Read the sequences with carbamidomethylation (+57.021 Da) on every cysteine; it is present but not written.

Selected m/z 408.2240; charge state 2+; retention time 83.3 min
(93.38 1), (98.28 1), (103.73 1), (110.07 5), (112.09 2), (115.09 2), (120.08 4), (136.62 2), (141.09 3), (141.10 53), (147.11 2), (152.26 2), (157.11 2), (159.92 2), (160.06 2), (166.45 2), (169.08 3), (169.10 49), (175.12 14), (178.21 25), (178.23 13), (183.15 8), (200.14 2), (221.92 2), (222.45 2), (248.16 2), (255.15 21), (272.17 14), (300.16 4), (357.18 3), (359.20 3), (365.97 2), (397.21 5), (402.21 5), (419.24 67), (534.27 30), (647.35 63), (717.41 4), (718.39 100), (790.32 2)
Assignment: PALDFPR
Est. probability: 99%
Modifications: none
Chemical formula: C38H58N10O10
Theoretical neutral mass: 814.4337 Da
Error: -0.4 ppm
Bond coverage: 6 of 6
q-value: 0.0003
Peptide ends: one end was not made by the enzyme
Ion assignments:
718.39 → y6
419.24 → y3
647.35 → y5
141.10 → a2
169.10 → b2
534.27 → y4
255.15 → y2-NH3
272.17 → y2
175.12 → y1
402.21 → y3-NH3
397.21 → b4
300.16 → ALD internal
120.08 → imm F
157.11 → y1-H2O
112.09 → imm R-NH3

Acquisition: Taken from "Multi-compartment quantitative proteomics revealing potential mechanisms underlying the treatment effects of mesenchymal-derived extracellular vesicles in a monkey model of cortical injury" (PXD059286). Sample: Macaca mulatta. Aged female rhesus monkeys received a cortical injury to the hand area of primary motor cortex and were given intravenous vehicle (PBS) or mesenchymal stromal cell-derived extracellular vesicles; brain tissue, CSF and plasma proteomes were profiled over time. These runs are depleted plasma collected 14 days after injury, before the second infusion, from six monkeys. Conditions of this sample: material: depleted plasma; health: cortical injury of primary motor cortex; time: 14 days after injury (before second infusion). Proteolytic enzyme: trypsin. The spectra come from Orbitrap Fusion Lumos, and fragmentation was by HCD.